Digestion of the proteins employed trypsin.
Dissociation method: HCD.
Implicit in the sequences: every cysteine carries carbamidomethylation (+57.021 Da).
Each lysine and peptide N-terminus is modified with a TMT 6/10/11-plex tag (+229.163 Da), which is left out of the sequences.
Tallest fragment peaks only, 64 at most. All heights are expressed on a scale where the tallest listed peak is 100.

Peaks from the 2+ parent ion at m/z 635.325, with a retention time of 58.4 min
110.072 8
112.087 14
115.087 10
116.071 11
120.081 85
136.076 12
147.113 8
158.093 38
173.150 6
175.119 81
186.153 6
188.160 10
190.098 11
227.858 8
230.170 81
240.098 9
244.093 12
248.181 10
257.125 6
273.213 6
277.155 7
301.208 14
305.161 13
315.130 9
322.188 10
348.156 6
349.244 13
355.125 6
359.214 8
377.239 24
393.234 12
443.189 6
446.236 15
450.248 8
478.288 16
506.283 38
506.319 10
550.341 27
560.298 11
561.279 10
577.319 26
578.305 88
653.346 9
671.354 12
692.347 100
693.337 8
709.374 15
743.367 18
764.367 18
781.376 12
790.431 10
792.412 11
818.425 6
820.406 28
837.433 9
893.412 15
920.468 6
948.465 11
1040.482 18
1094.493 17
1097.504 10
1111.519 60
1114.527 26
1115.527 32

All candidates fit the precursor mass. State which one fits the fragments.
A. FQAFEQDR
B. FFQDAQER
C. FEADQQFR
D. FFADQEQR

Option: C; peptide: FEADQQFR. Per candidate, the matched b and y ions number 3 for A, 3 for B, 13 for C and 3 for D.

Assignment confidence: 99%
Fragment matches:
  112.087 imm(R-NH3)
  120.081 imm(F)
  158.093 y1-NH3
  175.119 y1
  230.170 whole tag
  244.093 internal-DQ
  257.125 internal-QQ
  305.161 y2-NH3
  315.130 internal-ADQ
  322.188 y2
  349.244 a1
  377.239 b1
  443.189 internal-ADQQ
  450.248 y3
  478.288 a2
  506.283 b2
  560.298 y4-H2O
  561.279 y4-NH3
  577.319 b3
  578.305 y4
  692.347 b4
  693.337 y5
  764.367 y6
  792.412 a5
  820.406 b5
  893.412 y7
  920.468 a6
  948.465 b6